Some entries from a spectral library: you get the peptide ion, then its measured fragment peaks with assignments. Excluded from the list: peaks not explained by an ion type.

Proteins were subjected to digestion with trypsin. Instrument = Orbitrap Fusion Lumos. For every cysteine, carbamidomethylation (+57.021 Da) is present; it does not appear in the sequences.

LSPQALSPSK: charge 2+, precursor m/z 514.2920
m/z 129.10 intensiteit 160 y1-18
m/z 130.09 intensiteit 45 y1-17
m/z 147.11 intensiteit 95 y1
m/z 173.13 intensiteit 96 a2
m/z 185.09 intensiteit 25 SP internal
m/z 201.12 intensiteit 83 b2
m/z 226.12 intensiteit 135 PQ internal
m/z 234.15 intensiteit 27 y2
m/z 297.16 intensiteit 65 PQA internal
m/z 313.19 intensiteit 32 y3-18
m/z 331.20 intensiteit 139 y3
m/z 384.19 intensiteit 25 SPQA internal
m/z 410.24 intensiteit 25 PQAL internal
m/z 418.23 intensiteit 115 y4
m/z 457.75 intensiteit 22 y9^2
m/z 479.26 intensiteit 23 b5-18
m/z 497.27 intensiteit 67 b5
m/z 531.31 intensiteit 71 y5
m/z 602.35 intensiteit 308 y6
m/z 712.40 intensiteit 66 y7-18
m/z 713.38 intensiteit 110 y7-17
m/z 730.41 intensiteit 163 y7
m/z 810.44 intensiteit 156 y8-17
m/z 827.46 intensiteit 1000 y8
m/z 914.49 intensiteit 40 y9
ID confidence: 99%

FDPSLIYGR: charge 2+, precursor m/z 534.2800
m/z 120.08 intensiteit 201 F immonium
m/z 136.08 intensiteit 18 Y immonium
m/z 157.10 intensiteit 67 PS-28 internal
m/z 167.08 intensiteit 42 PS-18 internal
m/z 175.12 intensiteit 40 y1
m/z 185.09 intensiteit 124 PS internal
m/z 199.18 intensiteit 12 LI-28 internal
m/z 201.12 intensiteit 17 SL internal
m/z 215.11 intensiteit 12 y2-17
m/z 227.18 intensiteit 12 LI internal
m/z 232.14 intensiteit 29 y2
m/z 235.11 intensiteit 124 a2
m/z 263.10 intensiteit 72 b2
m/z 280.17 intensiteit 70 PSL-18 internal
m/z 282.11 intensiteit 17 DPS-18 internal
m/z 298.18 intensiteit 78 PSL internal
m/z 300.12 intensiteit 11 DPS internal
m/z 314.21 intensiteit 11 SLI internal
m/z 378.18 intensiteit 41 y3-17
m/z 395.21 intensiteit 200 y3
m/z 411.26 intensiteit 23 PSLI internal
m/z 491.26 intensiteit 12 y4-17
m/z 508.29 intensiteit 299 y4
m/z 621.37 intensiteit 365 y5
m/z 690.39 intensiteit 41 y6-18
m/z 708.40 intensiteit 634 y6
m/z 787.45 intensiteit 31 y7-18
m/z 788.44 intensiteit 31 y7-17
m/z 805.46 intensiteit 1000 y7
m/z 920.49 intensiteit 40 y8
ID confidence: 99%

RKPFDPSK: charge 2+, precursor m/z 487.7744
m/z 129.10 intensiteit 174 y1-18
m/z 130.09 intensiteit 76 y1-17
m/z 147.11 intensiteit 168 y1
m/z 185.09 intensiteit 53 PS internal
m/z 216.13 intensiteit 50 y2-18
m/z 234.14 intensiteit 148 y2
m/z 268.18 intensiteit 42 b2-17
m/z 285.20 intensiteit 24 b2
m/z 313.19 intensiteit 80 y3-18
m/z 331.20 intensiteit 461 y3
m/z 360.16 intensiteit 31 PFD internal
m/z 501.33 intensiteit 36 a4
m/z 529.33 intensiteit 49 b4
m/z 616.35 intensiteit 21 a5
m/z 626.34 intensiteit 33 b5-18
m/z 627.33 intensiteit 130 b5-17
m/z 644.35 intensiteit 1000 b5
m/z 690.35 intensiteit 26 y6
m/z 741.40 intensiteit 61 b6
m/z 800.44 intensiteit 21 a7
m/z 810.43 intensiteit 34 b7-18
m/z 828.43 intensiteit 101 b7
ID confidence: 99%

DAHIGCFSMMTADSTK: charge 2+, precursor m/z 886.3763
m/z 147.11 intensiteit 103 y1
m/z 209.10 intensiteit 54 AH internal
m/z 219.08 intensiteit 31 SM internal
m/z 223.16 intensiteit 89 HI-28 internal
m/z 248.16 intensiteit 103 y2
m/z 251.15 intensiteit 44 HI internal
m/z 296.13 intensiteit 30 a3
m/z 306.12 intensiteit 230 b3-18
m/z 324.13 intensiteit 1000 b3
m/z 335.19 intensiteit 180 y3
m/z 409.22 intensiteit 54 a4
m/z 419.16 intensiteit 38 MTAD internal
m/z 437.21 intensiteit 106 b4
m/z 450.22 intensiteit 109 y4
m/z 494.23 intensiteit 43 b5
m/z 521.26 intensiteit 85 y5
m/z 622.30 intensiteit 192 y6
m/z 626.27 intensiteit 30 a6
m/z 654.27 intensiteit 77 b6
m/z 735.34 intensiteit 44 y7-18
m/z 753.35 intensiteit 107 y7
m/z 793.34 intensiteit 45 y14^2
m/z 801.33 intensiteit 53 b7
m/z 870.36 intensiteit 59 b8-18
m/z 884.38 intensiteit 54 y8
m/z 888.37 intensiteit 102 b8
m/z 971.42 intensiteit 98 y9
m/z 1001.39 intensiteit 72 b9-18
m/z 1019.41 intensiteit 60 b9
m/z 1118.48 intensiteit 68 y10
m/z 1150.45 intensiteit 48 b10
m/z 1251.50 intensiteit 41 b11
m/z 1335.54 intensiteit 286 y12
m/z 1448.63 intensiteit 96 y13
ID confidence: 99%

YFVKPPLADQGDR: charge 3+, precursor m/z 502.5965
m/z 136.08 intensiteit 240 Y immonium
m/z 175.12 intensiteit 88 y1
m/z 228.17 intensiteit 14 VK internal
m/z 283.14 intensiteit 181 a2
m/z 308.20 intensiteit 15 PPL internal
m/z 311.14 intensiteit 70 b2
m/z 347.17 intensiteit 48 y3
m/z 410.21 intensiteit 11 b3
m/z 458.20 intensiteit 47 y4-17
m/z 475.23 intensiteit 162 y4
m/z 590.25 intensiteit 99 y5
m/z 635.36 intensiteit 47 b5
m/z 661.29 intensiteit 165 y6
m/z 704.42 intensiteit 19 a6
m/z 732.40 intensiteit 69 b6
m/z 774.37 intensiteit 45 y7
m/z 871.43 intensiteit 290 y8
m/z 968.48 intensiteit 1000 y9
m/z 1096.58 intensiteit 63 y10
ID confidence: 99%